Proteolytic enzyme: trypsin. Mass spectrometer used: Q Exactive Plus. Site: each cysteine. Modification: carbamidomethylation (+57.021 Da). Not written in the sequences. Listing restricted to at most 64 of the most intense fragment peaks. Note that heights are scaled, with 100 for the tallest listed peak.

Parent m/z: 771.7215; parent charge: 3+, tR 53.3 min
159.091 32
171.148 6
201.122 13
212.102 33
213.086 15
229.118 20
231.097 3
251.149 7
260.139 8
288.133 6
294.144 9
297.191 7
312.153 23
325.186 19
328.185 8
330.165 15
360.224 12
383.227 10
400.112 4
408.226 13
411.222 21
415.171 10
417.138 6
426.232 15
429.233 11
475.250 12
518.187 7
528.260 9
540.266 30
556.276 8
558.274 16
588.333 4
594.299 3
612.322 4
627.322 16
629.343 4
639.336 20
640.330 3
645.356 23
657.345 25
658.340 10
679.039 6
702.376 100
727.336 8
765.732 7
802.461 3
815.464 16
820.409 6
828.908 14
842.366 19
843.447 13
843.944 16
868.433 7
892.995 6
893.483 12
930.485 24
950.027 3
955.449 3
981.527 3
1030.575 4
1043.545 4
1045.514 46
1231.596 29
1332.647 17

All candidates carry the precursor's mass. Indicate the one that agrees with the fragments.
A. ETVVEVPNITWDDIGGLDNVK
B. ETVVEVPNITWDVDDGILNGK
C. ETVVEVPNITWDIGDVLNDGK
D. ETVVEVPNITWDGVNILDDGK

ETVVEVPNITWDDIGGLDNVK (A).

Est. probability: 0.99
Ions assigned: {"y7": 702.376, "y10": 1045.514, "PN internal": 212.102, "imm W": 159.091, "b5-H2O": 540.266, "y11": 1231.596, "b6": 657.345, "y9": 930.485, "b3-H2O": 312.153, "y6": 645.356, "b4-H2O": 411.222, "VE internal": 229.118, "b6-H2O": 639.336, "PNI internal": 325.186, "y12": 1332.647, "b5": 558.274, "y8": 815.464, "PNIT internal": 426.232, "b2-H2O": 213.086, "b3": 330.165, "y15++": 828.908, "TV internal": 201.122, "y4": 475.250, "y3": 360.224, "b4": 429.233, "PNITWD internal": 727.336, "VVE internal": 328.185, "TW-CO internal": 260.139, "TWDD internal": 518.187, "b8": 868.433, "y15-NH3++": 820.409, "TW internal": 288.133, "WDD internal": 417.138, "y5": 588.333, "b9": 981.527, "b2": 231.097}
Likely also present: YNHLVPDEVSKVEEAIISAAK, 3+, precursor 771.41. Ions: b3 415.171, b5 627.322, y8 802.461, y10 1030.575